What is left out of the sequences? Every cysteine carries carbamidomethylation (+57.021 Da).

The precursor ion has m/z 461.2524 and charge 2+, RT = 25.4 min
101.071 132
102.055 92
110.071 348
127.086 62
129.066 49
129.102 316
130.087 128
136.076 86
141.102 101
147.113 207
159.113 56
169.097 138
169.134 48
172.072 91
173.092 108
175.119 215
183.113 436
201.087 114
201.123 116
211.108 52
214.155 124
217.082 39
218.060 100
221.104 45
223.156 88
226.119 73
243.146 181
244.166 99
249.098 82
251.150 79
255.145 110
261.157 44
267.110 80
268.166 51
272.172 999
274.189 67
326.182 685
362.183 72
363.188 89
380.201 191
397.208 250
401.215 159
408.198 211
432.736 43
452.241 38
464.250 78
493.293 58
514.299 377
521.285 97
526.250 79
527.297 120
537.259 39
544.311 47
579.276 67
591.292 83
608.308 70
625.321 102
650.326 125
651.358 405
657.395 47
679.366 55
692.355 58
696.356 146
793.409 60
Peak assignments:
272.172	y2
397.208	y6^2
175.119	y1
650.326	b5
255.145	y2-NH3
362.183	a3
793.409	y6
692.355	y5
537.259	b4
452.241	parent-H2O^2
Top hit: KTCFLPR
Match probability: 0.95
Alternatives: n/a
Modifications: only the fixed ones; Mass error: +0.0 ppm; Bond coverage: 5 of 6; Precursor neutral mass: 920.490 Da

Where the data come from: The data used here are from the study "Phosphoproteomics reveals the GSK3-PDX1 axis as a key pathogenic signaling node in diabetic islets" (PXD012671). Organisms in this study: Homo sapiens and Mus musculus. The sample: material: pancreatic islets. Digest: trypsin. Recorded with HCD fragmentation (instrument: Q Exactive).